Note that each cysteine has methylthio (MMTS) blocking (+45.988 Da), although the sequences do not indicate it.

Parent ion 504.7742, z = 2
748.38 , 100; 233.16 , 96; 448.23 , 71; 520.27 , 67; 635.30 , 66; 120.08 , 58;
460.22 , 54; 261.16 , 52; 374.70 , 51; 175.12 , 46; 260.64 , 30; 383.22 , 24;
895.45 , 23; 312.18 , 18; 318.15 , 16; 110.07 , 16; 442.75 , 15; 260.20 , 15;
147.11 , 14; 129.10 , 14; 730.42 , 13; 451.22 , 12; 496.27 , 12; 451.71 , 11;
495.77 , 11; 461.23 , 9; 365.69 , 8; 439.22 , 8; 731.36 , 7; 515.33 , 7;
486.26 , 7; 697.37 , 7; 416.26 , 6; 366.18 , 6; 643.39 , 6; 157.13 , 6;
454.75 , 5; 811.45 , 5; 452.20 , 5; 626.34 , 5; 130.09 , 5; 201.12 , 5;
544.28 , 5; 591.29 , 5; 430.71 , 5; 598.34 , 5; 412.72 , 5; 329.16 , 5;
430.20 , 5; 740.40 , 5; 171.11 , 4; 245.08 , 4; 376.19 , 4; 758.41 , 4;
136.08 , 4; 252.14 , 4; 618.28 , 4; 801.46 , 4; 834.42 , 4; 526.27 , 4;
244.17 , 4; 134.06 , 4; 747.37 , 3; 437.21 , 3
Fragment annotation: y6+ at 748.38 | a2+ at 233.16 | y7++ at 448.23 | y4+ at 520.27 | y5+ at 635.30 | imm. F at 120.08 | b2+ at 261.16 | y6++ at 374.70 | y1+ at 175.12 | y4++ at 260.64 | y7+ at 895.45 | y2+ at 312.18 | y5++ at 318.15 | imm. H at 110.07 | precursor-H2O++ M+1 at 496.27 | precursor-H2O++ at 495.77 | y6-H2O++ at 365.69 | y7-H2O++ at 439.22 | y6-NH3+ at 731.36 | b6+ at 697.37 | b5+ at 626.34 | a5+ at 598.34 | int. FLD at 376.19 | y5-NH3+ at 618.28 | b7+ at 834.42 | int. LDHA at 437.21
Proposed peptide: LFLDHAHR 99%
Modifications: none | Molecular formula: C46H69N15O11 | Calculated monoisotopic mass: 1007.5301 Da | Mass error: +3.7 ppm | Matched intensity: 71% | Backbone bonds with an ion: 7 of 7 | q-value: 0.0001 | Precursor neutral mass: 1007.534 Da

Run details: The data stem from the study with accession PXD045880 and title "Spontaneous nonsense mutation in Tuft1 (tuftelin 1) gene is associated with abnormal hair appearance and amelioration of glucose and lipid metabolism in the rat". The sample was obtained from Rattus norvegicus. Sample conditions: strain: BXH6 recombinant inbred; material: liver; genotype: Tuft1 nonsense mutant. The proteins underwent trypsin digestion. Fragmentation was carried out by HCD, with Orbitrap Exploris 480 as the instrument.